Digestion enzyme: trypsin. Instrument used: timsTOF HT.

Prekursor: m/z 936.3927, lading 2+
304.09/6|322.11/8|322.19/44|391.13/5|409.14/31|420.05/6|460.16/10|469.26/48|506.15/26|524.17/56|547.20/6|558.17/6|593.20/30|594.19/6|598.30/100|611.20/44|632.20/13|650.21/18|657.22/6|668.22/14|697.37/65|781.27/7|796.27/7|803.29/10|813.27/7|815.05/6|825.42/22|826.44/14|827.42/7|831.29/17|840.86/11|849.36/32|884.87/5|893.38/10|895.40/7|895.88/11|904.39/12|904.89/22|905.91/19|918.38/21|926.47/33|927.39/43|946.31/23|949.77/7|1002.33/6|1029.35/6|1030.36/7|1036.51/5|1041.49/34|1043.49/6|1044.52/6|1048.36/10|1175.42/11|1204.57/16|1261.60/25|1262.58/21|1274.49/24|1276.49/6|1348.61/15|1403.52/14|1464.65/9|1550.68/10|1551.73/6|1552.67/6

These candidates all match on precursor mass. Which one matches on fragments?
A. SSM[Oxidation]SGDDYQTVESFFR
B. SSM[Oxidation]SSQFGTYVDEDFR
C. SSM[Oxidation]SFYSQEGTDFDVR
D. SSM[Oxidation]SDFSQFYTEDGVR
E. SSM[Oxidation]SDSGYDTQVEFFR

The answer is SSM[Oxidation]SDSGYDTQVEFFR, option E.

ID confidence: firm
Assignments: [(598.30, "y4"), (697.37, "y5"), (524.17, "b5"), (469.26, "y3"), (322.19, "y2"), (611.20, "b6"), (927.39, "precursor-H2O++"), (1041.49, "y8"), (926.47, "y7"), (849.36, "y14++"), (409.14, "b4"), (593.20, "b6-H2O"), (506.15, "b5-H2O"), (1261.60, "y10"), (1274.49, "b12"), (946.31, "b9"), (904.89, "precursor-CH4SO++ 13C"), (825.42, "y6"), (650.21, "b7-H2O"), (831.29, "b8"), (1204.57, "y9"), (1348.61, "y11"), (1403.52, "b13"), (668.22, "b7"), (904.39, "precursor-CH4SO++"), (840.86, "y14-NH3++"), (1175.42, "b11"), (1550.68, "y13"), (803.29, "a8"), (322.11, "b3"), (813.27, "b8-H2O"), (1030.36, "b10-H2O 13C"), (1029.35, "b10-H2O"), (304.09, "b3-H2O"), (547.20, "b6-CH4SO"), (391.13, "b4-H2O")]